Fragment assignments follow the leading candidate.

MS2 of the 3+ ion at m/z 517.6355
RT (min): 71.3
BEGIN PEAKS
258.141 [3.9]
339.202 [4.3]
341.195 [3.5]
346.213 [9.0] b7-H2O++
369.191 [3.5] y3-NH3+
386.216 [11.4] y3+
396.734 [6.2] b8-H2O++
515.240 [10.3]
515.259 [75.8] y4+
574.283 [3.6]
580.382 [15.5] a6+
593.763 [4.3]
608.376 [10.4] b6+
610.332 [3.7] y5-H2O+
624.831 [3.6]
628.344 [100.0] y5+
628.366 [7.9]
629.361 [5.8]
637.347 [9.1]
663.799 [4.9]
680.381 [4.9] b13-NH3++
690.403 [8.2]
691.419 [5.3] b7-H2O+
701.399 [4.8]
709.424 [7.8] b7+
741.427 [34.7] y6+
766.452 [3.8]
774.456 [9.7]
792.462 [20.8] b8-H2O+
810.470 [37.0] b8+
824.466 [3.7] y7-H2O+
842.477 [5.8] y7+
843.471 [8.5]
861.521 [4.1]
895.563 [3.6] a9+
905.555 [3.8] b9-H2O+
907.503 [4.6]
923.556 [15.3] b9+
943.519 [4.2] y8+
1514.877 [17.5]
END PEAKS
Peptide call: IKVN[-17.0265]GITTLIENPR
Confidence: 35%
Also possible: anything else [65%]

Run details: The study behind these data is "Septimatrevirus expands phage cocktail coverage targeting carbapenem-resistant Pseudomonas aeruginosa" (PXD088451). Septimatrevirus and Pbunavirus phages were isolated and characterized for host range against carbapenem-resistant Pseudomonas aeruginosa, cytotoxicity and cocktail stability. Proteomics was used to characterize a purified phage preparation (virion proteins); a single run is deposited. Protein digestion was performed with trypsin. Instrument of acquisition: timsTOF HT.